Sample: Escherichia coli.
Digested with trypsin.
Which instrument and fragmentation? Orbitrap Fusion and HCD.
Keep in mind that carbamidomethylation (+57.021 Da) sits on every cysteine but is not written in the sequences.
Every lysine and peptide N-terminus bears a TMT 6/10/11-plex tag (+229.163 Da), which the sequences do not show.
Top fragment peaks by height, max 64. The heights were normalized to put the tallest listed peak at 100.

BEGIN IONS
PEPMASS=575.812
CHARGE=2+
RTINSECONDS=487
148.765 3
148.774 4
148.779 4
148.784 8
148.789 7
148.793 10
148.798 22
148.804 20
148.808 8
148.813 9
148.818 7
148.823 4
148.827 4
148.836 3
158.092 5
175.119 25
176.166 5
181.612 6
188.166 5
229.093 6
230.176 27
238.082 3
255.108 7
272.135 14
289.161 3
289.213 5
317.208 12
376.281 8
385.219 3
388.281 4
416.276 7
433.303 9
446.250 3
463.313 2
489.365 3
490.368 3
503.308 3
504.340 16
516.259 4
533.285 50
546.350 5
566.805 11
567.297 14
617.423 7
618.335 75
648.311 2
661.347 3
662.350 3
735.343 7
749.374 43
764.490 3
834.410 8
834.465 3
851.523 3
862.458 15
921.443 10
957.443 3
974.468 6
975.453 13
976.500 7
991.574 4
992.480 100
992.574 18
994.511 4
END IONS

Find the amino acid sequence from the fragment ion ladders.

The precursor ion at m/z 575.812 carries charge 2+, so its neutral mass is 1149.609 Da.

y series, read from the C-terminus, starting from water plus a proton (19.018):
y1 175.119: +156.101 = R
y2 289.161: +114.042 = N
y4 533.285: +244.124 = a gap (could be F + P, or L/I + M, in either order)
y5 648.311: +115.026 = D
y6 735.343: +87.032 = S
y7 834.410: +99.067 = V
Mass difference, last y ion to MH+: 316.21 = S with the terminal +229.16

b series from the N-terminal end, starting value H+ (1.007):
b1 317.208: +316.201 = S with the terminal +229.16
b2 416.276: +99.068 = V
b3 503.308: +87.032 = S
b4 618.335: +115.027 = D
b5 749.374: +131.039 = M
b6 862.458: +113.084 = L/I
b7 976.500: +114.042 = N
From: last b ion; to: whole peptide (MH+ - H2O); difference: 156.11 = R

The matched peptide is SVSDMINR, calculated mass 1149.601 Da. Caveat: nothing in these steps tells L from I.

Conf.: 99%
Assigned peaks:
y(1)-NH3 158.092
y(1) 175.119
y(2)-NH3 272.135
y(2) 289.161
b(1) 317.208
y(3)-NH3 385.219
a(2) 388.281
b(2) 416.276
b(3) 503.308
y(4)-NH3 516.259
y(4) 533.285
p-H2O^2+ 566.805
p-NH3^2+ 567.297
b(4) 618.335
y(5) 648.311
y(6) 735.343
b(5) 749.374
y(7) 834.410
a(6) 834.465
b(6) 862.458
b(7) 976.500